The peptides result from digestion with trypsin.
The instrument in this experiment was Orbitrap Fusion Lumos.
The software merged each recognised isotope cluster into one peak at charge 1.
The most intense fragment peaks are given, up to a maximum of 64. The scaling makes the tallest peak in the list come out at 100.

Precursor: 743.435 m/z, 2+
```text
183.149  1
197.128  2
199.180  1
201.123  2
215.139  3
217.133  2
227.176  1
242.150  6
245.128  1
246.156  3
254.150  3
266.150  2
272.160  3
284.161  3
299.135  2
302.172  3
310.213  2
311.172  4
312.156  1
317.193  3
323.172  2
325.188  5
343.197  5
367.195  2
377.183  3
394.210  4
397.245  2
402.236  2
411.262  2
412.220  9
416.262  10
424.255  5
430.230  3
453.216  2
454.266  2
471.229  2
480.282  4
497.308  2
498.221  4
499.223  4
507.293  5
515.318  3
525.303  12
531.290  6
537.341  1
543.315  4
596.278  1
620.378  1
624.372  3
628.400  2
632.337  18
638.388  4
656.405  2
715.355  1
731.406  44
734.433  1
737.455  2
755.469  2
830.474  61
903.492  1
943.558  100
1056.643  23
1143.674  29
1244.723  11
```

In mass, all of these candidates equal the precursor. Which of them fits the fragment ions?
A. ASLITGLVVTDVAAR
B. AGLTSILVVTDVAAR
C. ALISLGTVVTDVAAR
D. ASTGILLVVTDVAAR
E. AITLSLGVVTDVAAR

Candidate B. b and y ions that find a matching peak: 12 for A, 17 for B, 9 for C, 13 for D and 9 for E.

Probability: 0.99
Fragment ions: {"197.128": "int. LT-18", "199.180": "int. IL-28", "201.123": "int. SI", "215.139": "int. LT", "227.176": "int. IL", "242.150": "b3", "246.156": "y2", "254.150": "int. GLT-18", "272.160": "int. GLT", "284.161": "int. LTS-18", "302.172": "int. LTS", "317.193": "y3", "325.188": "b4-18", "343.197": "b4", "402.236": "a5", "412.220": "b5-18", "416.262": "y4", "430.230": "b5", "515.318": "a6", "525.303": "b6-18", "531.290": "y5", "543.315": "b6", "628.400": "a7", "632.337": "y6", "638.388": "b7-18", "656.405": "b7", "731.406": "y7", "734.433": "parent-18^2", "737.455": "b8-18", "755.469": "b8", "830.474": "y8", "943.558": "y9", "1056.643": "y10", "1143.674": "y11", "1244.723": "y12"}